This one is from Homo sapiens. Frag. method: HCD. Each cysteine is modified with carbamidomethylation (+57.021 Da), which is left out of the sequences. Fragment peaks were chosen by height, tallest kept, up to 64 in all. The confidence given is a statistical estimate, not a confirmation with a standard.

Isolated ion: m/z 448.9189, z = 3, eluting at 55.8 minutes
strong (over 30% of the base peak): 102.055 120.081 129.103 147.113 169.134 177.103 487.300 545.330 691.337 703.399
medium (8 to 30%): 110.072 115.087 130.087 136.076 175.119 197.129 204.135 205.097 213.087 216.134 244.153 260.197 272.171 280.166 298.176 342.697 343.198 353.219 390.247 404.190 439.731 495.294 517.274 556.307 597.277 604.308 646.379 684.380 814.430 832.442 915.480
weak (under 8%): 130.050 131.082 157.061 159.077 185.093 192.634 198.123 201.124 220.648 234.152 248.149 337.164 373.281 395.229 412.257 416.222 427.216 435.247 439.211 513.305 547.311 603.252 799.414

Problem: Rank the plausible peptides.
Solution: SKPVTEGTGDIIK (99%)

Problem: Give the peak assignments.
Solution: {"immonium E": 102.055, "y1-H2O+": 129.103, "y1-NH3+": 130.087, "y1+": 147.113, "b2-H2O+": 198.123, "b2+": 216.134, "b5-H2O++": 248.149, "y2+": 260.197, "internal PVT-H2O": 280.166, "internal PVT": 298.176, "y7-H2O++": 343.198, "y3+": 373.281, "b4-NH3+": 395.229, "b4+": 412.257, "b5-H2O+": 495.294, "b5+": 513.305, "y5+": 545.330, "y11-H2O++": 556.307, "y6+": 646.379, "y7+": 703.399, "y8-H2O+": 814.430, "y8+": 832.442, "y9-H2O+": 915.480}

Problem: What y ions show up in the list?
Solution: y1, y2, y3, y5, y6, y7 and y8.

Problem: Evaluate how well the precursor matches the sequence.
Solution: Since the calculated m/z is 448.9172, the error works out to +3.9 ppm.

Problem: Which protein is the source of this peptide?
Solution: GRIP and coiled-coil domain-containing protein 2 (GCC2, Q8IWJ2), residues 60 to 72.